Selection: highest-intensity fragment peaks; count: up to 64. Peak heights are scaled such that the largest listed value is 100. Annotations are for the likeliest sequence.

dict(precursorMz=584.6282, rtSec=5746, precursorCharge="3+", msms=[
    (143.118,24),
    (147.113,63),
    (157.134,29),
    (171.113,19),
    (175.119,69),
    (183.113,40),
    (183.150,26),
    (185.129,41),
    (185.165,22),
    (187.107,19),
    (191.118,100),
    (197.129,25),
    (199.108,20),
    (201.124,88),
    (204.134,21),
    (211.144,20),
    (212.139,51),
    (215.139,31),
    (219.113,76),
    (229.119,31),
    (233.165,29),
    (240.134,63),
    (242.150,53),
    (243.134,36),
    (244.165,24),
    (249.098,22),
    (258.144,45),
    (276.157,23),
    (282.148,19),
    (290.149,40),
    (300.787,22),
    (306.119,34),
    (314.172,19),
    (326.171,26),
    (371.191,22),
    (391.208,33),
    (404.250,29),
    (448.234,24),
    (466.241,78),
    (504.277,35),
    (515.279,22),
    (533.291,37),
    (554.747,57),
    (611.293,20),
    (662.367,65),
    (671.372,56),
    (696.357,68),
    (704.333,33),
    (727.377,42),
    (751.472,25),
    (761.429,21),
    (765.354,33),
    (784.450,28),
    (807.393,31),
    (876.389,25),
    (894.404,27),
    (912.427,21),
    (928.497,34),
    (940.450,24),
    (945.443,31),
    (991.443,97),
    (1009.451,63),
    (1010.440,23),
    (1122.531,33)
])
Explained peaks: 175.119 y1 +R; 290.149 y2 +D; 765.354 y6; 894.404 y7 +T[Formyl]; 991.443 y8 +P; 466.241 b5; 282.148 b6²⁺ +P; 662.367 b7 +V; 761.429 b8 +V; 876.389 y7-H2O; 448.234 b5-H2O; 326.171 VPT[Formyl] internal
Leading candidate: HGGTIPVVPT[Formyl]AEFQDR, 0.90
PTMs: formylation on T10; Elemental formula: C77H118N22O25; Calculated mass: 1750.8638 Da; Precursor mass error: -0.6 ppm; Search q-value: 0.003; Observed mass: 1750.863 Da; Order not shown by the fragments: H1-I5, A11-Q14

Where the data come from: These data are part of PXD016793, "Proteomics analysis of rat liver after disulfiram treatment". Material from Rattus norvegicus was analysed. Enzyme used for proteolysis: trypsin. Note that the data were acquired on Q Exactive with HCD fragmentation.